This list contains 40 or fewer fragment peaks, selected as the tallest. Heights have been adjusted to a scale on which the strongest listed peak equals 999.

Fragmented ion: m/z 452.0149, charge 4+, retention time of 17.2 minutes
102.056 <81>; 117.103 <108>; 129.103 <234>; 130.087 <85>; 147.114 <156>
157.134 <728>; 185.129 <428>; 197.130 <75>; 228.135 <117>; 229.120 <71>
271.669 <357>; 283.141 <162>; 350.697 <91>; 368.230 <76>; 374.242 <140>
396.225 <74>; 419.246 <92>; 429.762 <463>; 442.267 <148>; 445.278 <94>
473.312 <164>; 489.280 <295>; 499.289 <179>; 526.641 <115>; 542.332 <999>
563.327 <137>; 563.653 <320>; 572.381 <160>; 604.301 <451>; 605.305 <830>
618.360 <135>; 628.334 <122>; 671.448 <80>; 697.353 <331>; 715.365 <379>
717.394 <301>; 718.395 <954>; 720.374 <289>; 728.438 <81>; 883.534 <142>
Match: VQLTQHSKPDVVVNIK (confidence 0.90)
Modified residues: none
Molecular formula: C80H137N23O24
Mass error: +5.4 ppm
Cleavages seen: 9 of 15
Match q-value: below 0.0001
Protein match: Desulfoferrodoxin, ferrous iron-binding site (rbo, Q6LY36)
Taxon: Methanococcus maripaludis
Neutral mass: 1804.030 Da
Interpreted peaks:
y1-H2O: 129.103
y1-NH3: 130.087
y1: 147.114
b2: 228.135
y3: 374.242
b4: 442.267
y4: 473.312
y14+++: 526.641
y5: 572.381
y11++: 618.360
y6: 671.448
y8: 883.534
Another precursor seems to contribute: KAEGIESVPANLK (3+), giving y4 445.278, b5 499.289, y5 542.332, b6 628.334, b7 715.365, y7 728.438

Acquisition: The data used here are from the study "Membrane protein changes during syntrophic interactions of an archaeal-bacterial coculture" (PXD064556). Organisms in this study: Nitratidesulfovibrio vulgaris str. Hildenborough and Methanococcus maripaludis S2. The sample: material: whole cells; medium: CCMA medium, anaerobic, 37 °C; time: stationary phase. The protein sample was treated with trypsin for digestion. How were the spectra acquired? On Orbitrap Exploris 480, using HCD.